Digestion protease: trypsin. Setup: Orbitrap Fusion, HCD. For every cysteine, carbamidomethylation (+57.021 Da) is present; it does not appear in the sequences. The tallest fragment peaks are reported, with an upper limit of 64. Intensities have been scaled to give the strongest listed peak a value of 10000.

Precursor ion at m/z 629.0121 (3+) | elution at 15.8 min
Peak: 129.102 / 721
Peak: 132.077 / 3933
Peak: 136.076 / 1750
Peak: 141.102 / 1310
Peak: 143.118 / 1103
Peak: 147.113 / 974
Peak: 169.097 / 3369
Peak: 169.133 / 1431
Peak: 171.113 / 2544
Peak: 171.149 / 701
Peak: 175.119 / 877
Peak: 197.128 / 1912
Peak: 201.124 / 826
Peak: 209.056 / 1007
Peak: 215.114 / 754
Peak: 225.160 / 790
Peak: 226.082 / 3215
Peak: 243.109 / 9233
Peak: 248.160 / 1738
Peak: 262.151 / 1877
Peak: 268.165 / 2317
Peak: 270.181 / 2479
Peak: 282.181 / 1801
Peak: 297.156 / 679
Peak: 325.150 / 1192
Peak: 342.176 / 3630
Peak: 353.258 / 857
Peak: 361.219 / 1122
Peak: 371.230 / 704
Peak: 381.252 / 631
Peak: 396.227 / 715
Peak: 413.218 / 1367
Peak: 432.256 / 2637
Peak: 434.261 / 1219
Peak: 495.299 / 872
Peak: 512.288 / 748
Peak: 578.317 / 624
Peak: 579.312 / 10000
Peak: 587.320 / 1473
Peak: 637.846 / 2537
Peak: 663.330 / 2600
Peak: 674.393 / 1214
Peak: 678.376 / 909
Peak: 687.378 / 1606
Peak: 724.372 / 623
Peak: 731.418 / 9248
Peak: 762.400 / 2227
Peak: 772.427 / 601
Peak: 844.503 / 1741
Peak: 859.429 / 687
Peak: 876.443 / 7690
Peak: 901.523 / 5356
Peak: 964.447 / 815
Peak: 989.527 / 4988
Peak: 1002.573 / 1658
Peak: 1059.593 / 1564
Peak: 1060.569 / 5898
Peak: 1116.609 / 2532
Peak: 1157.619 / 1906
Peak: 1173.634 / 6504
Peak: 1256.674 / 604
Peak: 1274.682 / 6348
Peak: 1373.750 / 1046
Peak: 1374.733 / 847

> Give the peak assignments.
y1 +R: 175.12
y2 +S: 262.15
y3 +V: 361.22
y4 +A: 432.26
y5 +K(gg): 674.39
y6 +G: 731.42
y7 +I: 844.50
y8 +G: 901.52
y9 +T: 1002.57
y10 +G: 1059.59
y11 +G: 1116.61
y12 +G: 1173.63
y12++: 587.32
y13 +T: 1274.68
y13++: 637.85
y14 +V: 1373.75
y14++: 687.38
y16++ +AV: 772.43
b2 +NQ: 243.11
b3 +V: 342.18
b4 +A: 413.22
b5 +V: 512.29
y12-H2O++: 578.32
y13-H2O: 1256.67
y14-H2O++: 678.38
b2-NH3: 226.08
b3-NH3: 325.15
a2: 215.11
int. VA-CO: 143.12
int. VA: 171.11
int. VT: 201.12
int. VAV: 270.18
int. AVVT: 371.23

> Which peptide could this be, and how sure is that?
1. NQVAVVTGGGTGIGK(gg)AVSR	99%

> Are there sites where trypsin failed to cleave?
It has none.

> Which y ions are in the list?
y1, y2, y3, y4, y5, y6, y7, y8, y9, y10, y11, y12, y13, y14 and y16.